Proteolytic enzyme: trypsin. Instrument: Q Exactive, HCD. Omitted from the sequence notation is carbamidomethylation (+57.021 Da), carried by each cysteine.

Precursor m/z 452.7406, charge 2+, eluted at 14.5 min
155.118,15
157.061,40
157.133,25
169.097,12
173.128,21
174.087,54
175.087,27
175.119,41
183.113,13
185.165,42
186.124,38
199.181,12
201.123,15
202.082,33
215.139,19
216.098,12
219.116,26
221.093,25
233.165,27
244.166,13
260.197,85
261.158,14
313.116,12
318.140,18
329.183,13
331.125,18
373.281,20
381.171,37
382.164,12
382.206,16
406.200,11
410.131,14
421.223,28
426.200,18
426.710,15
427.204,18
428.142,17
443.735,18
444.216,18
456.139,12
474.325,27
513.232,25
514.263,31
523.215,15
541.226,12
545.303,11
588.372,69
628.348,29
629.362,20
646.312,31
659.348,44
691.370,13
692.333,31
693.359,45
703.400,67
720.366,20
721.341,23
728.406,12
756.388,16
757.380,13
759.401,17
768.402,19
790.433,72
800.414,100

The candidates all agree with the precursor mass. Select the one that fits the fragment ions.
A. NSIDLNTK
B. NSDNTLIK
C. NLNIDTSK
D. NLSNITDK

NSDNTLIK (B). Matching b and y ions: 3 for A, 7 for B, 1 for C and 1 for D.

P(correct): 99%
Matched peaks: 174.087 is a2, 202.082 is b2, 260.197 is y2, 313.116 is int. DNT-H2O, 329.183 is int. NTL, 331.125 is int. DNT, 373.281 is y3, 443.735 is precursor-H2O++, 474.325 is y4, 588.372 is y5, 703.400 is y6, 790.433 is y7